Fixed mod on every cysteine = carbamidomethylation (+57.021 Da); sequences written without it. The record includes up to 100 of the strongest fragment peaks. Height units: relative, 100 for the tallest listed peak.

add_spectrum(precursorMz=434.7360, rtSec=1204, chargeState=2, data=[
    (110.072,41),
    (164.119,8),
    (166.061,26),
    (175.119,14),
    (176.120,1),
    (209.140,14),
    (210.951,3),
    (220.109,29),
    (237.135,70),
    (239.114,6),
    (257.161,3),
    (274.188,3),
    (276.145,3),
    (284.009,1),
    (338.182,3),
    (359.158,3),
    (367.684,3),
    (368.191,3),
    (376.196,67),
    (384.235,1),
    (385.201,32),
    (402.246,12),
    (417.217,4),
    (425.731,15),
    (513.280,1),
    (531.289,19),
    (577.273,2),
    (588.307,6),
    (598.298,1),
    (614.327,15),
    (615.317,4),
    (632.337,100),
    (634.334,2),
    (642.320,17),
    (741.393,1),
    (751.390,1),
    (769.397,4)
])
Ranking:
  VHTEQVR (confidence 99%)
Modified residues: none
Chemical formula: C36H61N13O12
Calculated monoisotopic mass: 867.4563 Da
Precursor mass error: +1.4 ppm
Share of listed intensity explained: 79%
Protein: U6 snRNA phosphodiesterase 1 (USB1, Q9BQ65)
Protein's organism: Homo sapiens
Precursor neutral mass: 867.457 Da
Stretches of unproven order: none
Labelled peaks: Imm-H = 110.072 | y1 = 175.119 | a2 = 209.140 | b2 = 237.135 | internal HT = 239.114 | y2-NH3 = 257.161 | y2 = 274.188 | b3 = 338.182 | internal TEQ = 359.158 | y6-H2O^2 = 376.196 | y3-H2O = 384.235 | y6^2 = 385.201 | y3 = 402.246 | p-H2O^2 = 425.731 | y4-H2O = 513.280 | y4 = 531.289 | b5-H2O = 577.273 | y5-H2O = 614.327 | y5 = 632.337 | y6-H2O = 751.390 | y6 = 769.397

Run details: The sample was sourced from Homo sapiens. The proteins were cleaved with trypsin. Note that fragmentation was by HCD.